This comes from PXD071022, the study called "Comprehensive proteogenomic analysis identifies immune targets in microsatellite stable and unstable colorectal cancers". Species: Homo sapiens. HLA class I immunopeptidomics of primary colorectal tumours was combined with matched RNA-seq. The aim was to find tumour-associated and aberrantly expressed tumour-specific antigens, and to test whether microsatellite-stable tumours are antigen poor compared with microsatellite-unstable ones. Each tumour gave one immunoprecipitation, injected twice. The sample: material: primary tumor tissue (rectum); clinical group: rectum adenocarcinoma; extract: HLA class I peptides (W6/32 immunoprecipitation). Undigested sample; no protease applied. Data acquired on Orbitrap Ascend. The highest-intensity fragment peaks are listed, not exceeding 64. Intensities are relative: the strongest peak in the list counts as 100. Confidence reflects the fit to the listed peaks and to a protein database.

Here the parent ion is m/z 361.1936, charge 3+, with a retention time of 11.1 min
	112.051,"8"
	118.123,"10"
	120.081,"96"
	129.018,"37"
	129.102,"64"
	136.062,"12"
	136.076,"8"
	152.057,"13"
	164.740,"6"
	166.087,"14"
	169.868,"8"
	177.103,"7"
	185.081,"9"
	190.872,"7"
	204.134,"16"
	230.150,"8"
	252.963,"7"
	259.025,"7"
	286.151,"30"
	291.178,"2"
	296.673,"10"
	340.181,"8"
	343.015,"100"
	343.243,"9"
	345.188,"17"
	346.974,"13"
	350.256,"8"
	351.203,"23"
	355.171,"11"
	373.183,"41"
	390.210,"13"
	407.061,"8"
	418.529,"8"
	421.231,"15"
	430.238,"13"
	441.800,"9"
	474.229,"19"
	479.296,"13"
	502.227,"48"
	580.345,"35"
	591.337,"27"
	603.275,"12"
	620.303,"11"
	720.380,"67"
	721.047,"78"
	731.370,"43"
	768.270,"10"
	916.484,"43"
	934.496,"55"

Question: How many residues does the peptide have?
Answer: 9 amino acid residues.

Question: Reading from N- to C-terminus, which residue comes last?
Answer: Phenylalanine (F)

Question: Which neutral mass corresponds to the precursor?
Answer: 1080.559 Da, which is the difference m/z − 1.00728 multiplied by 3.

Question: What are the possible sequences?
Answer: RESETKKGF
Chance of being right: 99%

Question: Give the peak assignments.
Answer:
120.081	immonium F
502.227	b4
731.370	b6
916.484	b8
373.183	b3
580.345	y5
286.151	b2
351.203	y3
474.229	a4
345.188	a3
421.231	b7-H2O 2+
166.087	y1
430.238	b7 2+
479.296	y4
603.275	b5
355.171	b3-H2O

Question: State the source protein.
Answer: Src-like-adapter (SLA, Q13239), residues 111 to 119.

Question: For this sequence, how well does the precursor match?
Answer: The m/z should be 361.1927 in theory, so the error is +2.4 ppm.